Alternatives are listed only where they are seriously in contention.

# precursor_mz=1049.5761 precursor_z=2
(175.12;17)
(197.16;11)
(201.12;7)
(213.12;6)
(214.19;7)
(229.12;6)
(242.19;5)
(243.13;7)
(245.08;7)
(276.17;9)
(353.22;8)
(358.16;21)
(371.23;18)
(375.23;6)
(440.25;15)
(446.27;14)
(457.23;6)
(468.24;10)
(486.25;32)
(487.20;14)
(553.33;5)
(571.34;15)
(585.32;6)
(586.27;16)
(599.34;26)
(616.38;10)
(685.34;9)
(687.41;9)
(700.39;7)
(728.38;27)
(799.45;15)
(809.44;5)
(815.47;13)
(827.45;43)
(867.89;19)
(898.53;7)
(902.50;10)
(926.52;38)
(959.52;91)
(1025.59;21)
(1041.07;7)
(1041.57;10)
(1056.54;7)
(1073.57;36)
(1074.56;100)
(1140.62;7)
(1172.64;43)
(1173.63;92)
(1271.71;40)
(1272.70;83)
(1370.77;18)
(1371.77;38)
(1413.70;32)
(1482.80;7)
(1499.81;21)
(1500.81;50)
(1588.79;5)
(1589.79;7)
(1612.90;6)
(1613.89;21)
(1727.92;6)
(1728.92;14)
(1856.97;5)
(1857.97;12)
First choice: KIEDIEVVVNGSGAAGIAVTR (confidence 99%)
Mods: none | Elemental formula: C90H156N26O31 | Backbone bonds with an ion: 17 of 20 | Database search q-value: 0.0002 | Source protein: Malic protein NAD-binding protein (Cthe_0344, A3DCA3) | Protein positions: 181-201 | Species: Acetivibrio thermocellus
Fragment assignments:
(175.12;17) <y1>
(197.16;11) <unassigned>
(201.12;7) <int(VT)>
(213.12;6) <unassigned>
(214.19;7) <a2>
(229.12;6) <int(DI)>
(242.19;5) <b2>
(243.13;7) <int(IE)>
(245.08;7) <int(ED)>
(276.17;9) <y2>
(353.22;8) <b3-18>
(358.16;21) <int(IED)>
(371.23;18) <b3>
(375.23;6) <y3>
(440.25;15) <unassigned>
(446.27;14) <y4>
(457.23;6) <int(DIEV)>
(468.24;10) <b4-18>
(486.25;32) <b4>
(487.20;14) <int(EDIE)>
(553.33;5) <unassigned>
(571.34;15) <a5>
(585.32;6) <unassigned>
(586.27;16) <unassigned>
(599.34;26) <b5>
(616.38;10) <y6>
(685.34;9) <unassigned>
(687.41;9) <y7>
(700.39;7) <a6>
(728.38;27) <b6>
(799.45;15) <a7>
(809.44;5) <b7-18>
(815.47;13) <y9>
(827.45;43) <b7>
(867.89;19) <unassigned>
(898.53;7) <a8>
(902.50;10) <y10>
(926.52;38) <b8>
(959.52;91) <y11>
(1025.59;21) <b9>
(1041.07;7) <precursor-17^2>
(1041.57;10) <precursor-17^2 iso1>
(1056.54;7) <y12-17>
(1073.57;36) <y12>
(1074.56;100) <unassigned>
(1140.62;7) <unassigned>
(1172.64;43) <y13>
(1173.63;92) <unassigned>
(1271.71;40) <y14>
(1272.70;83) <unassigned>
(1370.77;18) <y15>
(1371.77;38) <unassigned>
(1413.70;32) <unassigned>
(1482.80;7) <unassigned>
(1499.81;21) <y16>
(1500.81;50) <unassigned>
(1588.79;5) <unassigned>
(1589.79;7) <unassigned>
(1612.90;6) <y17>
(1613.89;21) <unassigned>
(1727.92;6) <y18>
(1728.92;14) <unassigned>
(1856.97;5) <y19>
(1857.97;12) <unassigned>

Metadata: Experimental condition: organism: SEM1b microbial consortium (Ruminiclostridium thermocellum, Coprothermobacter proteolyticus, Methanothermobacter thermautotrophicus and others); material: cells from culture; medium: spruce cellulose medium; time: 18 h. The proteins underwent trypsin digestion. Acquisition details: instrument Q Exactive, fragmentation HCD.